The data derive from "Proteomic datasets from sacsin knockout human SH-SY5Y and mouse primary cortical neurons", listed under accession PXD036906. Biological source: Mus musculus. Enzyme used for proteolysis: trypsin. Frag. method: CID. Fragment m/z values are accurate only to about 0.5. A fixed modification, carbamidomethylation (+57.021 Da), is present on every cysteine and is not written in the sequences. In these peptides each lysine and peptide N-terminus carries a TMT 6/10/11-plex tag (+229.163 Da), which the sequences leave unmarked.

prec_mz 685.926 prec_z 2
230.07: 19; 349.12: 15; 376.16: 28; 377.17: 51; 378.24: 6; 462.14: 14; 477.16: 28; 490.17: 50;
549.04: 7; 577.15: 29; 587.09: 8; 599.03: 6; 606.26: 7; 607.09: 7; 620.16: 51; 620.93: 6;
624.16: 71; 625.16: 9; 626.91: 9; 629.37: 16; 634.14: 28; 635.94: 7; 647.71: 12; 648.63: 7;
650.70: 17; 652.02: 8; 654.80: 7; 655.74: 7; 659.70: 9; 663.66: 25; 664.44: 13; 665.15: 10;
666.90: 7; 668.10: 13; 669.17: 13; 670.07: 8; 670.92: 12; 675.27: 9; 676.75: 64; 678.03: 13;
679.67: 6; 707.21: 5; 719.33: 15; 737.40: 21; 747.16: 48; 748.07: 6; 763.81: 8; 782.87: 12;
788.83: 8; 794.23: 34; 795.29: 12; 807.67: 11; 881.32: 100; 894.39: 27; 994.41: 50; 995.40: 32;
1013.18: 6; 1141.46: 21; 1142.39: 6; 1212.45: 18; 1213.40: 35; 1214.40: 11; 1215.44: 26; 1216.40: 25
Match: FISGIFTK [0.99]
Elemental formula: C61[13C]8H109N11[15N]2O15 | Calculated mass: 1369.8375 Da | Bond coverage: 7 of 7 | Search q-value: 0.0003 | Protein's organism: Mus musculus | Measured neutral mass: 1369.837 Da | Order not shown by the fragments: none
Labelled peaks: y1+ 376.16 | y2+ 477.16 | y3+ 624.16 | y4+ 737.40 | y5+ 794.23 | y6+ 881.32 | y7+ 994.41 | b1+ 377.17 | b2+ 490.17 | b3+ 577.15 | b4+ 634.14 | b5+ 747.16 | b6+ 894.39 | a1+ 349.12 | a2+ 462.14 | a3+ 549.04 | y4-H2O+ or a5+ 719.33 | parent-H2O++ 676.75 | b1+ iso1 378.24 | y3+ iso1 625.16 | b5+ iso1 748.07 | y5+ iso1 795.29